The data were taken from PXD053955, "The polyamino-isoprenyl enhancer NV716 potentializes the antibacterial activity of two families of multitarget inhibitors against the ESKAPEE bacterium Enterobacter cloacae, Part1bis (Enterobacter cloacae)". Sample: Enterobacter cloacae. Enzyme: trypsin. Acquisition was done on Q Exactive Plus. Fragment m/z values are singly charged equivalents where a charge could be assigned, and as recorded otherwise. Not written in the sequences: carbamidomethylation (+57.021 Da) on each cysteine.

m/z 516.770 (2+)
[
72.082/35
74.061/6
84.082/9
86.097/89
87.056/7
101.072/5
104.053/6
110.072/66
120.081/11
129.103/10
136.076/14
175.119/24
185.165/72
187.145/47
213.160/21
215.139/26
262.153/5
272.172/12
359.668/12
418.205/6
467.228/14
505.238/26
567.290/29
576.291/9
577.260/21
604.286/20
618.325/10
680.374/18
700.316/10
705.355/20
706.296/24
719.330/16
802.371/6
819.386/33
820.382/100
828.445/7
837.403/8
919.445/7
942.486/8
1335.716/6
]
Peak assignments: 175.119 y1, 418.205 y4, 505.238 y5, 618.325 y6, 705.355 y7, 820.382 y8, 919.445 y9, 213.160 b2, 802.371 y8-H2O, 185.165 a2, 72.082 immonium V, 86.097 immonium L/I
Ranking:
- LVDSLSGGER | confident, 99%
Modified residues: none | Monoisotopic mass: 1031.5247 Da | Measured neutral mass: 1031.525 Da | Residues whose order the peaks leave open: G7-E9